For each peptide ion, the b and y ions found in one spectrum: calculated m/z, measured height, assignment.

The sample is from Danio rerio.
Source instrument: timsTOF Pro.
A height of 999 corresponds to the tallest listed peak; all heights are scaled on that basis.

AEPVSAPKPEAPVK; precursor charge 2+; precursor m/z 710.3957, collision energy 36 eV
246.181=157 y2,
298.140=217 b3,
343.234=334 y3,
397.208=140 b4,
414.271=331 y4,
484.240=167 b5,
543.314=94 y5,
555.277=154 b6,
640.366=378 y6,
652.330=70 b7,
768.461=204 y7,
780.425=284 b8,
865.514=999 y8,
877.478=154 b9,
936.551=167 y9,
1006.520=97 b10,
1023.583=274 y10,
1077.557=130 b11,
1122.652=127 y11,
1219.704=90 y12,
1273.679=77 b13

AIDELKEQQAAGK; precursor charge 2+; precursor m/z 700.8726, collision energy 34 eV
204.134=682 y2,
275.171=573 y3,
300.155=682 b3,
346.208=560 y4,
429.198=999 b4,
474.267=439 y5,
542.282=414 b5,
602.326=378 y6,
670.377=280 b6,
731.368=621 y7,
799.420=487 b7,
859.463=840 y8,
972.547=305 y9,
1055.537=110 b9,
1197.611=110 b11,
1216.617=305 y11

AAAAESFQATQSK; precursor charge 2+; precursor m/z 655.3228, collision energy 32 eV
214.119=562 b3,
362.203=578 y3,
414.198=999 b5,
463.251=140 y4,
534.288=156 y5,
662.347=578 y6,
896.447=140 y8,
1096.527=172 y10

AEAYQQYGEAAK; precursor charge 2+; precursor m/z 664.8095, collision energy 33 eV
272.124=508 b3,
289.187=265 y3,
418.230=38 y4,
435.187=440 b4,
475.251=465 y5,
563.246=273 b5,
638.314=901 y6,
691.305=51 b6,
766.373=999 y7,
854.368=282 b7,
894.432=580 y8,
911.389=166 b8,
1057.495=98 y9,
1111.469=38 b10,
1128.532=410 y10

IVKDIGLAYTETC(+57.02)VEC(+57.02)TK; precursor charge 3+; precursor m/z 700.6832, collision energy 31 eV
318.655=390 y5++,
341.255=161 b3,
370.239=593 b7++,
398.670=652 y6++,
405.758=787 b8++,
408.191=432 y3,
449.194=635 y7++,
456.282=203 b4,
487.289=271 b9++,
513.715=220 y8++,
537.234=559 y4,
537.813=288 b10++,
564.239=533 y9++,
569.366=381 b5,
602.335=390 b11++,
626.387=305 b6,
636.302=999 y5,
645.771=296 y10++,
652.858=169 b12++,
732.874=237 b13++,
737.831=178 y12++,
739.471=483 b7,
796.333=305 y6,
810.508=491 b8,
846.929=313 b15++,
897.380=330 y7,
944.445=584 y16++,
973.572=254 b9,
993.979=296 y17++,
1026.423=406 y8,
1074.619=85 b10,
1127.471=229 y9,
1203.662=76 b11,
1290.534=203 y10,
1304.710=169 b12

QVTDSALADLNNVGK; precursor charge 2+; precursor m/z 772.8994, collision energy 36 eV
228.134=628 b2,
303.203=725 y3,
329.182=322 b3,
417.246=790 y4,
444.209=919 b4,
531.241=919 b5,
531.289=516 y5,
602.278=387 b6,
644.373=612 y6,
715.362=145 b7,
759.400=999 y7,
786.399=758 b8,
830.437=403 y8,
901.426=193 b9,
943.521=419 y9,
1014.510=370 b10,
1014.558=532 y10,
1101.590=145 y11,
1317.664=370 y13